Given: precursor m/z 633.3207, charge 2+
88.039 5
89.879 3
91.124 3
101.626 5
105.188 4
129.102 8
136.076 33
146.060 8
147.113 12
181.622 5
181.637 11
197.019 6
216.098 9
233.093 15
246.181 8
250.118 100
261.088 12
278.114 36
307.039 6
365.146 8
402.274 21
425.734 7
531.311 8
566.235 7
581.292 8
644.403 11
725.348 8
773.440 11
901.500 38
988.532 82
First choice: NYSGAELEGVVK, firm, 99%
Modifications: none
Molecular formula: C55H88N14O20
Theoretical neutral mass: 1264.6299 Da
Mass error: -2.4 ppm
Bonds covered: 8 of 11
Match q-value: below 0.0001
Measured neutral mass: 1264.627 Da
Order not fixed by the main ion series: N1-Y2, G4-A5, G9-V10
Fragment assignments: 129.102 [y1-H2O] | 136.076 [imm Y] | 147.113 [y1] | 216.098 [SGA internal] | 246.181 [y2] | 250.118 [a2] | 261.088 [b2-NH3] | 278.114 [b2] | 365.146 [b3] | 402.274 [y4] | 531.311 [y5] | 644.403 [y6] | 773.440 [y7] | 901.500 [y9] | 988.532 [y10]

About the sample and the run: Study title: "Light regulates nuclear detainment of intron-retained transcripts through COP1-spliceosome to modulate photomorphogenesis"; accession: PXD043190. Species sampled: Arabidopsis thaliana. Immunoprecipitation of tagged DCS proteins, on-bead Lys-C/trypsin digestion, StageTip cleanup; Easy-nLC 1200 with a 35 cm C18 column, 75 min gradient; Orbitrap Eclipse DDA with HCD fragmentation and ion-trap MS2. Sample details: genotype: DCS1 overexpression (YFP tag); treatment: immunoprecipitation bait DCS1 (YFP tag). Digestion enzyme: trypsin. The peptide ions were fragmented by HCD.